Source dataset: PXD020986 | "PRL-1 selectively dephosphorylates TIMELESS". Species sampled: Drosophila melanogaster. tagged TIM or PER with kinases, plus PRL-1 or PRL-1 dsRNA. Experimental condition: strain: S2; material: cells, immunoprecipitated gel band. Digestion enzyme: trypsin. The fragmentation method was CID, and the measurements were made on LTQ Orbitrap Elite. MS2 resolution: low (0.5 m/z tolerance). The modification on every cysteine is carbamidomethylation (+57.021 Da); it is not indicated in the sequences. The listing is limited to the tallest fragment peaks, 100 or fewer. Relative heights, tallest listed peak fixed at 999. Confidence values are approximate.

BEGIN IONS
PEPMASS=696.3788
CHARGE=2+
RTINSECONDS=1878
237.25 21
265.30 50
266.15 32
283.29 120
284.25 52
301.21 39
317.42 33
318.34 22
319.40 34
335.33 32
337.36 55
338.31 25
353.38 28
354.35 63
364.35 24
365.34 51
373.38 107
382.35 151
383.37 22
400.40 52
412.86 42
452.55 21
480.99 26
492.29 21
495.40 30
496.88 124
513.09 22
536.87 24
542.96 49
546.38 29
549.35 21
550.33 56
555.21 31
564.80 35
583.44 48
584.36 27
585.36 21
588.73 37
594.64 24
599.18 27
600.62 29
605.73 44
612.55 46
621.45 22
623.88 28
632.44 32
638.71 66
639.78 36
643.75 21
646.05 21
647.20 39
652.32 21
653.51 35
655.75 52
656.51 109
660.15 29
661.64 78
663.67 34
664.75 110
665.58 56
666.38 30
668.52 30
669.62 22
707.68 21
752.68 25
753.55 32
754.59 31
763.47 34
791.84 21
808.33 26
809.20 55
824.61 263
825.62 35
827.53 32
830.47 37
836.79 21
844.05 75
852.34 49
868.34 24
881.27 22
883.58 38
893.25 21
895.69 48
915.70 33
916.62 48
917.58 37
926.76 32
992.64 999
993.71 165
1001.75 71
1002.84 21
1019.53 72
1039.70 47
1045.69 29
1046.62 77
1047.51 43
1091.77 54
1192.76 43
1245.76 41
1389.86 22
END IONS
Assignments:
mz,ion
373.38,y3+
656.51,y6+
824.61,y8+
895.69,y9+
992.64,y10+
496.88,y10++
1091.77,y11+
1192.76,y12+
301.21,b3+
400.40,b4+
1245.76,b13+
283.29,b3-H2O+
382.35,b4-H2O+
1001.75,b11-H2O+
825.62,y8+ isotope
993.71,y10+ isotope
1002.84,b11-H2O+ isotope
Call: QATVPAPAPSVPEK
P(correct): 0.99
Alternatives: n/a
Modifications: none; Calculated monoisotopic mass: 1390.7456 Da; Precursor error: -1.9 ppm; Cleavages seen: 8 of 13; Measured neutral mass: 1390.743 Da; Stretches of unproven order: Q1-A2, P7-A8, P9-V11, P12-E13